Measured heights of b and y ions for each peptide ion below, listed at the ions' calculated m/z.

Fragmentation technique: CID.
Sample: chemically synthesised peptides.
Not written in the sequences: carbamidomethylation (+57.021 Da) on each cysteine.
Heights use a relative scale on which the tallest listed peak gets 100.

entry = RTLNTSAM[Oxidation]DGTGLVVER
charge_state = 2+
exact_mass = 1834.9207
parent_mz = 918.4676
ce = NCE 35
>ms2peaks
830.4730 <100> [y8]
831.4118 <21> [b16^2]
1006.4622 <53> [b9]
1661.8163 <5> [b16]

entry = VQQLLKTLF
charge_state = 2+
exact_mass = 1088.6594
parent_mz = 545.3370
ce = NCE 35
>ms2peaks
166.0863 <24> [y1]
228.1343 <43> [b2]
279.1703 <14> [y2]
356.1928 <27> [b3]
380.2180 <10> [y3]
406.2554 <18> [b7^2]
431.7735 <6> [y7^2]
462.7975 <34> [b8^2]
469.2769 <21> [b4]
495.8028 <9> [y8^2]
508.3130 <48> [y4]
582.3610 <56> [b5]
621.3970 <38> [y5]
710.4559 <19> [b6]
734.4811 <37> [y6]
811.5036 <43> [b7]
862.5397 <96> [y7]
924.5877 <100> [b8]

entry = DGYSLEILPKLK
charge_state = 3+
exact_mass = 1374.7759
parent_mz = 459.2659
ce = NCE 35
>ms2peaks
147.1128 <3> [y1]
173.0557 <5> [b2]
243.1759 <8> [y4^2]
260.1969 <4> [y2]
299.7180 <5> [y5^2]
336.1190 <3> [b3]
356.2600 <7> [y6^2]
388.2918 <3> [y3]
420.7813 <15> [y7^2]
423.1510 <5> [b4]
477.3233 <15> [y8^2]
485.3446 <25> [y4]
520.8394 <100> [y9^2]
536.2351 <3> [b5]
558.8004 <2> [b10^2]
598.4286 <7> [y5]
602.3710 <45> [y10^2]
615.3425 <3> [b11^2]
630.8817 <18> [y11^2]
665.2777 <4> [b6]
711.5127 <5> [y6]
778.3618 <8> [b7]
840.5553 <2> [y7]

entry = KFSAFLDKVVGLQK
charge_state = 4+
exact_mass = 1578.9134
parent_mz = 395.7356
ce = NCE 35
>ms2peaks
223.1421 <3> [y4^2]
257.8411 <2> [y7^3]
272.6763 <3> [y5^2]
275.1714 <3> [y2]
276.1707 <1> [b2]
291.1577 <8> [b5^2]
333.8781 <39> [y9^3]
347.6998 <7> [b6^2]
363.2027 <3> [b3]
379.2219 <5> [b10^3]
382.9009 <34> [y10^3]
386.2580 <5> [y7^2]
388.2554 <3> [y3]
434.2398 <48> [b4]
435.5906 <13> [y12^3]
435.9237 <2> [b12^3]
443.7715 <80> [y8^2]
445.2769 <25> [y4]
469.2607 <2> [b8^2]
484.6134 <3> [y13^3]
500.3135 <100> [y9^2]
518.7949 <27> [b9^2]
544.3453 <2> [y5]
568.3292 <8> [b10^2]
573.8477 <8> [y10^2]
581.3082 <27> [b5]
596.8398 <4> [b11^2]